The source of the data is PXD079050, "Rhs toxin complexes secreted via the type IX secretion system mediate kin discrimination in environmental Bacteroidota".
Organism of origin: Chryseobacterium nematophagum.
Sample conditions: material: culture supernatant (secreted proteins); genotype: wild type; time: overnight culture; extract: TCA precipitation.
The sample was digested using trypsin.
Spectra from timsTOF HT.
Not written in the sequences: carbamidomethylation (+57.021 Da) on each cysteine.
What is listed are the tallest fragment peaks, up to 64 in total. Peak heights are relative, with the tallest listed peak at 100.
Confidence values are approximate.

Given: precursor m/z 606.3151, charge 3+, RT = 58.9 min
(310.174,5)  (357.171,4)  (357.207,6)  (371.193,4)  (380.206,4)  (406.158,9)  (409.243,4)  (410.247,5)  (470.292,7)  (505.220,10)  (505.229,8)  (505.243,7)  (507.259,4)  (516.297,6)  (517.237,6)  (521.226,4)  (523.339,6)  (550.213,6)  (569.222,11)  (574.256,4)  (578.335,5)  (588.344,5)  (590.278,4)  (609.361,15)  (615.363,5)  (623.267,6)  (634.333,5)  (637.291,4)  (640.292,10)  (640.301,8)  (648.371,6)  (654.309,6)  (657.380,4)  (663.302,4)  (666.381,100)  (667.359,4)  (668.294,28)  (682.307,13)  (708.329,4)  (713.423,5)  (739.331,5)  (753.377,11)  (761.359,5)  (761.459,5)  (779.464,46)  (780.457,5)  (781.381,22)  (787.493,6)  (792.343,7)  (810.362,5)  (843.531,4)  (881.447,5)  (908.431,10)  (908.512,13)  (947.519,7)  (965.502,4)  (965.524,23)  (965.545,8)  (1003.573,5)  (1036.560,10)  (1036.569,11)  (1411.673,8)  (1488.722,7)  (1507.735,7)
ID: VFEEYLAGELGSLVYK, probability 0.99
Formula: C86H129N17O26 | Calculated mass: 1815.9295 Da | Error: -3.3 ppm | Intensity explained: 56% | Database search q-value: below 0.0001 | Order not fixed by the main ion series: V1-E4, S12-L13, Y15-K16
Explained peaks: 666.381 y6; 779.464 y7; 668.294 b5; 965.524 y9; 781.381 b6; 609.361 y5; 908.512 y8; 569.222 internal FEEY; 1036.569 y10; 753.377 a6; 406.158 internal FEE; 505.229 b4; 640.301 a5; 947.519 y9-H2O; 648.371 y6-H2O; 761.459 y7-H2O; 310.174 y2; 409.243 y3; 371.193 internal LAGE